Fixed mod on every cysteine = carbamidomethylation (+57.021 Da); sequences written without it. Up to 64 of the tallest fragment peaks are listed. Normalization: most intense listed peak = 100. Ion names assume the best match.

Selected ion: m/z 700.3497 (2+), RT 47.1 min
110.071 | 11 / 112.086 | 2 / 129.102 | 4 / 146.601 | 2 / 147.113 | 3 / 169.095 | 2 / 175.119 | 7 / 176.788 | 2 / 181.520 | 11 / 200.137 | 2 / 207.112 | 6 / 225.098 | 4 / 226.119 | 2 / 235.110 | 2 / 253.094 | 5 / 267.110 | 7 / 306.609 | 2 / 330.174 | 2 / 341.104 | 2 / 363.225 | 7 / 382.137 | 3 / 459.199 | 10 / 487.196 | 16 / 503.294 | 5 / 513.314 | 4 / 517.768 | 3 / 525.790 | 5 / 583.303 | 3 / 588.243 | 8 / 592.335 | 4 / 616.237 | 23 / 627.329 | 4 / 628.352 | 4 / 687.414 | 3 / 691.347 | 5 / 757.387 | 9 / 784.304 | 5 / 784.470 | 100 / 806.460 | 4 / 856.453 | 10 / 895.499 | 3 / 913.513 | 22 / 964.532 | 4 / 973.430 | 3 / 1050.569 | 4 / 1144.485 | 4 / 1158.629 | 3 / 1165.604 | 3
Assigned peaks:
- 175.119: y1
- 503.294: y5
- 687.414: y7
- 784.470: y8
- 913.513: y9
- 1050.569: y10
- 525.790: y10²⁺
- 1165.604: y11
- 583.303: y11²⁺
- 235.110: b2
- 487.196: b4
- 616.237: b5
- 895.499: y9-H2O
- 207.112: a2
- 459.199: a4
- 588.243: a5
- 691.347: p-H2O²⁺
- 225.098: int DH-CO
- 253.094: int DH
- 267.110: int HE
- 382.137: int DHE
- 110.071: imm H
- 112.086: imm R-NH3
Top hit: SFDHEPALLGSAR (confidence 0.99)
Modified residues: none
Precursor error: -3.1 ppm
Matched intensity: 71%
Bonds covered: 7 of 12
Precursor neutral mass: 1398.685 Da

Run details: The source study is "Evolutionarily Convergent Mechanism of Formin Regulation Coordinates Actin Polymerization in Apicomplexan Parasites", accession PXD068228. Species: Toxoplasma gondii ME49. Sample conditions: strain: ME49; extract: in-gel tryptic digest. Proteolysis was carried out with trypsin. What were the spectra measured on? Orbitrap Eclipse.